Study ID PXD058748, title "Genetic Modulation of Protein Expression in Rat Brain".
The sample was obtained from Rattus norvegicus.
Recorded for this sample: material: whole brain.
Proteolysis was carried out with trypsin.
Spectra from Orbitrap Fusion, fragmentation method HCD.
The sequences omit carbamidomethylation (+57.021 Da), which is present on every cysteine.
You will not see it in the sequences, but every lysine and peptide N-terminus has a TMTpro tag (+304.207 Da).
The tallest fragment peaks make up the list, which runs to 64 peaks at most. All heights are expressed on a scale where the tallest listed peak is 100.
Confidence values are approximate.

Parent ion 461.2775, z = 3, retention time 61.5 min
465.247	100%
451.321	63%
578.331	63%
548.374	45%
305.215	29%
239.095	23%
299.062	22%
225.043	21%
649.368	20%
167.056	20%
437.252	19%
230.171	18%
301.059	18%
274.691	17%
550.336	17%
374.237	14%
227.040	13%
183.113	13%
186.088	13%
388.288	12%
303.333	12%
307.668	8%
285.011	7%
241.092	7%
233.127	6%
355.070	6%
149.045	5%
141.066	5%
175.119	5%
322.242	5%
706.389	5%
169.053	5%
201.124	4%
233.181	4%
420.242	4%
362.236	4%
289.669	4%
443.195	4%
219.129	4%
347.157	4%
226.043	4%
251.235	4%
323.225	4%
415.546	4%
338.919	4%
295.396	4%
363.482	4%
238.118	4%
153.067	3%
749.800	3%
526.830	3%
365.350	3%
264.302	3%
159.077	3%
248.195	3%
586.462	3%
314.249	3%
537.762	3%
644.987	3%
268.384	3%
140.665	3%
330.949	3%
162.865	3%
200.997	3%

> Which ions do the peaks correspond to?
m/z 465.247: b(1)
m/z 451.321: y(1)
m/z 578.331: b(2)
m/z 548.374: y(2)
m/z 305.215: whole tag
m/z 649.368: b(3)
m/z 437.252: a(1)
m/z 274.691: y(2)^2
m/z 550.336: a(2)
m/z 186.088: int(GQ)
m/z 706.389: b(4)

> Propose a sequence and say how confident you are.
CLAGQPK
Estimated probability: 0.99

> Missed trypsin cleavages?
It has none.

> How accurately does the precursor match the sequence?
The expected m/z is 461.2754, making the error +4.5 ppm.

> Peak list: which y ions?
y1 and y2.